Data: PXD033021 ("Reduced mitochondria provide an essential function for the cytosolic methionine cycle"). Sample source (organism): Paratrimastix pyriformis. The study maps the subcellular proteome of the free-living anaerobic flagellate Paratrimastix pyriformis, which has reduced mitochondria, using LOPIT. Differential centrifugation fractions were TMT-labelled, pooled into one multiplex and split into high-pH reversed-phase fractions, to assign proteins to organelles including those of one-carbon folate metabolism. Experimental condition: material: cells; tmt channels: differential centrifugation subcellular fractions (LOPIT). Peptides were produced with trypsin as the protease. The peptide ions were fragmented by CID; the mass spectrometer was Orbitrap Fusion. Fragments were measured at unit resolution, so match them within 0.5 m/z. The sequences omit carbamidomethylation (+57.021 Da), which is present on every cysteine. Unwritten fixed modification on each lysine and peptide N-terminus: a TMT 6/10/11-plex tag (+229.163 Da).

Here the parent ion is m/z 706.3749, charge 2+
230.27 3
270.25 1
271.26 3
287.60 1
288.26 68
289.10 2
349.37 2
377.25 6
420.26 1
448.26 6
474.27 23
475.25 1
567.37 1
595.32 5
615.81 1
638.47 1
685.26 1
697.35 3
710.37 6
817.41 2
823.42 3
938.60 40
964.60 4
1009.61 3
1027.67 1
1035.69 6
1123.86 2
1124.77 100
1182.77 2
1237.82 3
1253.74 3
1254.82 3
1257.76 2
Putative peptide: FAFDLDADLR (confidence 99%)
Calculated mass: 1410.7346 Da
Precursor mass error: +0.4 ppm
Bond coverage: 9 of 9
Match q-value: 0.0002
Protein: Signal peptidase complex subunit 3 (PAPYR_10384, A0ABQ8UBW0)
Protein positions: 188-197
Organism: Paratrimastix pyriformis
Order not fixed by the main ion series: none
Annotated peaks: {"y2-H2O": 270.25, "y2-NH3": 271.26, "y2": 288.26, "b1": 377.25, "b2": 448.26, "y4": 474.27, "y4 iso1": 475.25, "a3": 567.37, "b3": 595.32, "parent-H2O²⁺": 697.35, "b4": 710.37, "b5": 823.42, "b6": 938.60, "y8": 964.60, "b7": 1009.61, "y9": 1035.69, "b8": 1124.77, "b9": 1237.82}